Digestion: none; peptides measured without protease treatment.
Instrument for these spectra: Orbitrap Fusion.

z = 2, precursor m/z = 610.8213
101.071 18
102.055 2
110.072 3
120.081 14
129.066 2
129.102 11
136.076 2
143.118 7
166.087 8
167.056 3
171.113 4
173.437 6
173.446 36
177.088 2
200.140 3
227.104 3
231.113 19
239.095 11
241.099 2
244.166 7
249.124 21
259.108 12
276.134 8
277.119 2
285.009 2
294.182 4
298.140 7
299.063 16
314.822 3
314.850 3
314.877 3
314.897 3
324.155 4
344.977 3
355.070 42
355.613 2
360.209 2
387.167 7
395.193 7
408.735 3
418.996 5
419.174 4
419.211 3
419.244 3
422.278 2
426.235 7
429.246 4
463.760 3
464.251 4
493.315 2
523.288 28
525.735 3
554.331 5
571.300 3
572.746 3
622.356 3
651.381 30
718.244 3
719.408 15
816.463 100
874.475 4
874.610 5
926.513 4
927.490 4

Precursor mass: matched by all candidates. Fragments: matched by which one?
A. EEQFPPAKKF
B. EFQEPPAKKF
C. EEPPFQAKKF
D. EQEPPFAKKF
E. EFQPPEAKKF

The answer is E.

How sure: confident, 99%
Ions assigned: 166.087: y1 | 294.182: y2 | 422.278: y3 | 493.315: y4 | 622.356: y5 | 719.408: y6 | 360.209: y6(2+) | 816.463: y7 | 408.735: y7(2+) | 277.119: b2 | 926.513: y8-H2O | 927.490: y8-NH3 | 463.760: y8-H2O(2+) | 464.251: y8-NH3(2+) | 259.108: b2-H2O | 387.167: b3-H2O | 102.055: a1 | 249.124: a2 | 298.140: internal PEA | 324.155: internal PPE | 395.193: internal PPEA | 426.235: internal PEAK | 523.288: internal PPEAK | 554.331: internal PEAKK | 651.381: internal PPEAKK | 101.071: Imm-Q | 120.081: Imm-F